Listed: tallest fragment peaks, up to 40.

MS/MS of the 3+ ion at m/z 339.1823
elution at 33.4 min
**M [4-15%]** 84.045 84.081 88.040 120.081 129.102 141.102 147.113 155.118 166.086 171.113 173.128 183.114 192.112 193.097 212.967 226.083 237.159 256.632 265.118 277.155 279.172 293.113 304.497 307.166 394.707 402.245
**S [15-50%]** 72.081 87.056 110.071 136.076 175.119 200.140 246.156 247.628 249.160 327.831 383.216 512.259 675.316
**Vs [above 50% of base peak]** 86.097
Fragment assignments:
175.119: y(1)+
246.156: y(2)+
383.216: y(3)+
192.112: y(3)++
512.259: y(4)+
256.632: y(4)++
675.316: y(5)+
394.707: y(6)++
247.628: y(4)-H2O++
87.056: a(1)+
200.140: a(2)+
249.160: LY-CO internal
265.118: YE-CO internal
277.155: LY internal
293.113: YE internal
84.045: immonium E-H2O
86.097: immonium L/I
110.071: immonium H
136.076: immonium Y
Peptide matches:
* NLLYEHAR [firm, 99%]
Modifications: none
Formula: C45H70N14O13
Monoisotopic mass: 1014.5247 Da
Mass error: +0.4 ppm
Matched intensity: 65%
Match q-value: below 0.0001
Organism: Bos taurus
Residues the ladder does not order: N1-L2

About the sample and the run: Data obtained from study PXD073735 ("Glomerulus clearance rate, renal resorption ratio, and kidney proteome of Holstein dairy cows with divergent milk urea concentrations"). Sample source (organism): Bos taurus. Recorded for this sample: strain: German Holstein; material: kidney cortex and medulla; medium: total mixed ration, 15% crude protein. Enzyme used for proteolysis: trypsin. Measured on Q Exactive HF.